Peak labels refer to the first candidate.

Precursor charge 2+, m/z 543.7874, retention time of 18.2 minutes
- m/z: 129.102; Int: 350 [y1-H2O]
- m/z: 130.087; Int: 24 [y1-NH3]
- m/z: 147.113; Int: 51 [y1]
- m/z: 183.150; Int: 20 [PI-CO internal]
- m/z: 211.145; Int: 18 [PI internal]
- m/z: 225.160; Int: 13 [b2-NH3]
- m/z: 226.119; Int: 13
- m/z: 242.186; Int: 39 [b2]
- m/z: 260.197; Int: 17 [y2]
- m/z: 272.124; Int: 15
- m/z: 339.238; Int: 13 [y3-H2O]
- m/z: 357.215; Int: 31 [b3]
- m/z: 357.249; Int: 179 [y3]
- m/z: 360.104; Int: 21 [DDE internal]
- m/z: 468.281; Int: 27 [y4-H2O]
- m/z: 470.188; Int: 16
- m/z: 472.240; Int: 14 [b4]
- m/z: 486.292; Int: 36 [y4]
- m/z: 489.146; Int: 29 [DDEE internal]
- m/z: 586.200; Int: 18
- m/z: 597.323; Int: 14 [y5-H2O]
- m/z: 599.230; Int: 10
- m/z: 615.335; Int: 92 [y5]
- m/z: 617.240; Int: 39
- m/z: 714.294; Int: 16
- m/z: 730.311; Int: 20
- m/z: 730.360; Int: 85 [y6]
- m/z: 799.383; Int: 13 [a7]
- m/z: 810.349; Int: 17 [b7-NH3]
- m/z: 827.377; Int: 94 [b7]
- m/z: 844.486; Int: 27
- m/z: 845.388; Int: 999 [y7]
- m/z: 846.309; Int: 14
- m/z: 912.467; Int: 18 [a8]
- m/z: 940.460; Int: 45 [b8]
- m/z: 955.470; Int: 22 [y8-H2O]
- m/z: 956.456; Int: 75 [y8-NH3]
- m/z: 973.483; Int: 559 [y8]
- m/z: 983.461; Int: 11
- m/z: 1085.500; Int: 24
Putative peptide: IKDDEEPIK (0.99)
Mods: none
Formula: C47H79N11O18
Theoretical neutral mass: 1085.5605 Da
Mass error: -0.2 ppm
Matched intensity: 93%
Cleavages seen: 8 of 8
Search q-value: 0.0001
Observed mass: 1085.560 Da
Residues whose order the peaks leave open: none

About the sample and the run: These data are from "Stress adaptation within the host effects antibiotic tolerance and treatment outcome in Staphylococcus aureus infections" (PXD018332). The specimen is from Staphylococcus aureus. Sample conditions: extract: insoluble protein fraction, trypsin digest. The protein sample was treated with trypsin for digestion. Note that the instrument was Q Exactive.